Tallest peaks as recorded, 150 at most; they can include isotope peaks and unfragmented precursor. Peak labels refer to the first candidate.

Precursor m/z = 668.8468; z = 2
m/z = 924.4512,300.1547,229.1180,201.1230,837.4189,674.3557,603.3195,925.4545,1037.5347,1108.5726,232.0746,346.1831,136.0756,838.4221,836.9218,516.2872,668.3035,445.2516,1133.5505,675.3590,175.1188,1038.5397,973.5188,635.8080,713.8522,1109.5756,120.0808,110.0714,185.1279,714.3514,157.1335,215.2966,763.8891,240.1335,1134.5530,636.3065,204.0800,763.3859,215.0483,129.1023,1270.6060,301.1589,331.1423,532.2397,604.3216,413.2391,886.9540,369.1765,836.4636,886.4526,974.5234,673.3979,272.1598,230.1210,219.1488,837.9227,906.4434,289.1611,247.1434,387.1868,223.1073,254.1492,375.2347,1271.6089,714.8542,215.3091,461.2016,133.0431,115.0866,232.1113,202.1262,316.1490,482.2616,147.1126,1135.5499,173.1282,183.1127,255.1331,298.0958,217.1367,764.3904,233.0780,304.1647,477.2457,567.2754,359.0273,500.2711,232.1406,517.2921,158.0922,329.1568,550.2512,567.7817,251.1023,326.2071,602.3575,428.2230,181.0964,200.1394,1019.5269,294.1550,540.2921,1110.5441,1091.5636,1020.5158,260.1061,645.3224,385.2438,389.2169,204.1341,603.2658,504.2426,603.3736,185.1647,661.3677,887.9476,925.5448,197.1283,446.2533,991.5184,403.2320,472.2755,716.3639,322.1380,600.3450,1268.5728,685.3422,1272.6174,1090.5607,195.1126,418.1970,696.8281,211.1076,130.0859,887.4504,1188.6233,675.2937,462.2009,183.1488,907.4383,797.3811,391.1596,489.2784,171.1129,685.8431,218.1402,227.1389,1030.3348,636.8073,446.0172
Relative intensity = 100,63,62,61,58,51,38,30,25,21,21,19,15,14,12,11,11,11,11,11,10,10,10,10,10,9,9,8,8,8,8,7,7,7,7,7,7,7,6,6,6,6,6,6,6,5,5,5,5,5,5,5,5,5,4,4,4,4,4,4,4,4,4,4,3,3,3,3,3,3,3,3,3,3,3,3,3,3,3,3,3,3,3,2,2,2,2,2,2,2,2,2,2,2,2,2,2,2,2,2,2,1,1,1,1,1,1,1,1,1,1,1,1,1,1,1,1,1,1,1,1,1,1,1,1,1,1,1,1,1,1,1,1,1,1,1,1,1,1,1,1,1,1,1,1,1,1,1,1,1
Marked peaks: -
Call: not identified
Neutral mass: 1335.679 Da

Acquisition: Experimental condition: organism: microbial mat metagenome (Epsilon- and Gammaproteobacteria); material: filamentous microbial biofilm; setting: shallow-water marine gas vent, about 3 m depth; extract: total protein, Laemmli buffer and urea, in-gel trypsin digest; method: label-free nanoLC-MS/MS, C18, Q Exactive HF, data-dependent acquisition. enzyme=trypsin.